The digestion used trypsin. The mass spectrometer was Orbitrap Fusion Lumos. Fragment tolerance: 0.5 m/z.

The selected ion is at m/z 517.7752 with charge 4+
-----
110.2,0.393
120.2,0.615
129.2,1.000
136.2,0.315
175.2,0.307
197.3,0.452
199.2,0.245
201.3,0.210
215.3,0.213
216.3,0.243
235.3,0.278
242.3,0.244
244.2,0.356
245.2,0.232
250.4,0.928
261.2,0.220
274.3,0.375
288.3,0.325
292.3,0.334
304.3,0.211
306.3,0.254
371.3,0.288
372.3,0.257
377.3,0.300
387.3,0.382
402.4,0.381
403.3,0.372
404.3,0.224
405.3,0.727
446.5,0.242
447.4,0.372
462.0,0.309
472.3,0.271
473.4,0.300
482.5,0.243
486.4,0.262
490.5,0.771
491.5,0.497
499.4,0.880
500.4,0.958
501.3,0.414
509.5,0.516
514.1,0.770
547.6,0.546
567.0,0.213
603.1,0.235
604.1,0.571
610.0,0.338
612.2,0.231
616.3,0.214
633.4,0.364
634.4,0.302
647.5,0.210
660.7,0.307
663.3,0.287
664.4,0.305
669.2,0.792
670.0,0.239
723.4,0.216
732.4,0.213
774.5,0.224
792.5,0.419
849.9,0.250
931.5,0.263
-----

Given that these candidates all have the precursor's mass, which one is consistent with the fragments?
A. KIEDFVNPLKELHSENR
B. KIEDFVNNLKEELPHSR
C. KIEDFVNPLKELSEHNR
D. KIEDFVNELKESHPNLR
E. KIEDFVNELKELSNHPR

Candidate D, KIEDFVNELKESHPNLR. Counting the matched b and y ions gives 14 for A, 14 for B, 14 for C, 21 for D and 17 for E.

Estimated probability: 99%
Peak assignments:
ion	m/z
immonium H	110.2
immonium F	120.2
y1	175.2
b2	242.3
y2	288.3
b3	371.3
y3	402.4
y11 3+	446.5
b4	486.4
y4	499.4
y9 2+	547.6
y14 3+	567.0
y10-H2O 2+	603.1
y15 3+	610.0
y10 2+	612.2
b5-NH3	616.3
b5	633.4
y16 3+	647.5
y11 2+	669.2
y6	723.4
b6	732.4
y14 2+	849.9